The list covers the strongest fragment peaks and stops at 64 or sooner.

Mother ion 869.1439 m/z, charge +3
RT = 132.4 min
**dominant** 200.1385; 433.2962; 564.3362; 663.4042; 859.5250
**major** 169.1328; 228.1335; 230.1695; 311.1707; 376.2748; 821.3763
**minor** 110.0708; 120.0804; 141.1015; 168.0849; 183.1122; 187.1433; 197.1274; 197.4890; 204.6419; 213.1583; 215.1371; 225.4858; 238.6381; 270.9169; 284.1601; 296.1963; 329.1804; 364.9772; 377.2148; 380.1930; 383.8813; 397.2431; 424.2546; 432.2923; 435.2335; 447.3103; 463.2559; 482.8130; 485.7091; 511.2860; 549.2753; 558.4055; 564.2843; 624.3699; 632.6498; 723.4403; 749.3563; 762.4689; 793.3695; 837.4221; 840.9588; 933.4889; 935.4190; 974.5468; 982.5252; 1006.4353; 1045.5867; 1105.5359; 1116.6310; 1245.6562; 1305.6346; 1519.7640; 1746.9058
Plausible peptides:
- NITLSLVANPSHLEAADPVVMGK[+229.1629] (confident)
Chemical formula: C112[13C]4H194N29[15N]O35S
Calculated monoisotopic mass: 2604.4148 Da
Precursor error: -1.9 ppm
Matched intensity: 74%
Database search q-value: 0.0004
From protein: 2-oxoglutarate dehydrogenase complex component E1 (OGDH, A0ABI7XWC9)
Organism: Felis catus
Neutral mass: 2604.410 Da
Residues whose order the peaks leave open: N1-I2, L4-L6, V7-L13
Annotation: 110.0708: Imm-H, 169.1328: internal PV-CO, 187.1433: internal IT-CO, 197.1274: internal PV, 200.1385: a2, 213.1583: internal LV, 215.1371: internal IT, 228.1335: b2, 230.1695: whole tag, 296.1963: internal PVV, 311.1707: b3-H2O, 329.1804: b3, 376.2748: y1, 380.1930: internal HLE, 424.2546: b4-H2O, 433.2962: y2, 435.2335: internal PSHL, 511.2860: b5-H2O, 564.3362: y3, 624.3699: b6-H2O, 663.4042: y4, 723.4403: b7-H2O, 762.4689: y5, 859.5250: y6, 974.5468: y7, 982.5252: y17++, 1045.5867: y8, 1116.6310: y9, 1245.6562: y10, 1746.9058: b17

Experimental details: The biological source of the sample is Felis catus. Conditions of this sample: material: kidney cortex. For digestion, trypsin was used. Mass spectrometer used: Orbitrap Fusion Lumos.